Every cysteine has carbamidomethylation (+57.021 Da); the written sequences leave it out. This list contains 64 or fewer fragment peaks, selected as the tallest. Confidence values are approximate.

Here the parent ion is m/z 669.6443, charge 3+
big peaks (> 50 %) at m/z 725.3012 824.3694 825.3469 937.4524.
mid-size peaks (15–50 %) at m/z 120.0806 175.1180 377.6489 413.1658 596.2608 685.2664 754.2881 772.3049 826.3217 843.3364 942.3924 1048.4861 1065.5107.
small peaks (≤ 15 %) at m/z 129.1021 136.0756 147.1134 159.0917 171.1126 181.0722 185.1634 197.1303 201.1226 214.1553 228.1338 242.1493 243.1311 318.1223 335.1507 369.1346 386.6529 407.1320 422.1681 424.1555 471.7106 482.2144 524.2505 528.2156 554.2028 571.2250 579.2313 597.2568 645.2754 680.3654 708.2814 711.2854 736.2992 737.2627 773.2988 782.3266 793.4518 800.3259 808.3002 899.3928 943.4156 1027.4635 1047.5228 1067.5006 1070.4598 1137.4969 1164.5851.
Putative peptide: (carb)-HQDFNSAVQLVENFCR, probability 0.90
Modified residues: carbamylation on the N-terminus
Chemical formula: C85H127N27O28S
Monoisotopic mass: 2005.9065 Da
Precursor error: +2.3 ppm
Cleavages seen: 14 of 15
Protein's organism: Homo sapiens
Observed mass: 2005.911 Da
Assignments:
  824.3694 y6
  725.3012 y5
  937.4524 y7
  596.2608 y4
  120.0806 imm. F
  843.3364 b7
  1065.5107 y8
  377.6489 b6-H2O++
  772.3049 b6
  754.2881 b6-H2O
  685.2664 b5
  1048.4861 y8-NH3
  413.1658 b7-H2O++
  175.1180 y1
  942.3924 b8
  1070.4598 b9
  386.6529 b6++
  318.1223 y2-NH3
  571.2250 b4
  228.1338 int(VQ)
  407.1320 b3-NH3
  708.2814 y5-NH3
  524.2505 y8-H2O++
  422.1681 b7++
  482.2144 y3
  214.1553 int(QL-CO)
  1164.5851 y9
  471.7106 b8++
  579.2313 y4-NH3
  171.1126 int(AV)
  335.1507 y2
  424.1555 b3
  554.2028 b4-NH3
  181.0722 b1
  242.1493 int(QL)

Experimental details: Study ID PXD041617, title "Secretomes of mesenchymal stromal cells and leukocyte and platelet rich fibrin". The sample is from Homo sapiens. Sample details: material: L-PRF conditioned medium; extract: conditioned medium, 3 kDa ultrafiltration. Digestion was done with trypsin. Setup: LTQ Orbitrap Elite, HCD.